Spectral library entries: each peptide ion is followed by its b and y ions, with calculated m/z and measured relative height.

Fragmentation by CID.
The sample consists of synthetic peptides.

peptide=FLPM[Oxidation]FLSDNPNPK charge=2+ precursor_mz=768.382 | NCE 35
244.1656 7 y2
261.1598 4 b2
342.6692 1 y6^2
358.2085 3 y3
358.2125 3 b3
386.1852 1 y7^2
442.7273 1 y8^2
455.2613 22 y4
505.2479 14 b4
569.3042 41 y5
589.7792 3 y10^2
638.3055 999 y11^2
652.3163 12 b5
684.3311 19 y6
694.8476 9 y12^2
765.4004 1 b6
771.3632 7 y7
852.4324 7 b7
884.4472 28 y8
967.4594 10 b8
1031.5156 40 y9
1081.5023 9 b9
1178.5510 5 y10
1178.5551 5 b10
1275.6038 38 y11
1292.5980 9 b11
1388.6879 1 y12
1389.6508 1 b12

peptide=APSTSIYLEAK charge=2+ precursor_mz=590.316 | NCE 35
169.0972 13 b2
218.1499 111 y2
256.1292 31 b3
312.1736 2 y5^2
347.1925 46 y3
357.1768 40 b4
368.7156 2 y6^2
412.2316 3 y7^2
444.2089 51 b5
460.2766 93 y4
462.7555 5 y8^2
506.2715 31 y9^2
554.7979 999 y10^2
557.2930 66 b6
623.3399 281 y5
720.3563 26 b7
736.4240 245 y6
823.4560 370 y7
833.4404 34 b8
924.5037 198 y8
962.4829 160 b9
1011.5357 528 y9
1033.5200 25 b10
1108.5885 19 y10

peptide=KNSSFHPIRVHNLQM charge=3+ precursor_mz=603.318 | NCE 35
209.1082 15 b4^2
243.1452 26 b2
278.1169 61 y2
330.1772 9 b3
351.1719 39 b6^2
371.1892 23 y6^2
391.2010 52 y3
417.2092 25 b4
449.2398 13 y7^2
456.2403 54 b8^2
505.2439 125 y4
505.7818 125 y8^2
534.2909 43 b9^2
554.3082 552 y9^2
564.2776 58 b5
622.8376 31 y10^2
642.3028 38 y5
652.3546 208 b11^2
696.3719 26 y11^2
701.3365 195 b6
709.3760 214 b12^2
741.3712 45 y6
765.9180 999 b13^2
783.4039 305 y13^2
798.3893 30 b7
829.9473 337 b14^2
840.4254 605 y14^2
897.4724 26 y7
911.4734 37 b8
1010.5564 12 y8
1067.5745 6 b9
1107.6091 42 y9
1166.6429 1 b10
1244.6681 1 y10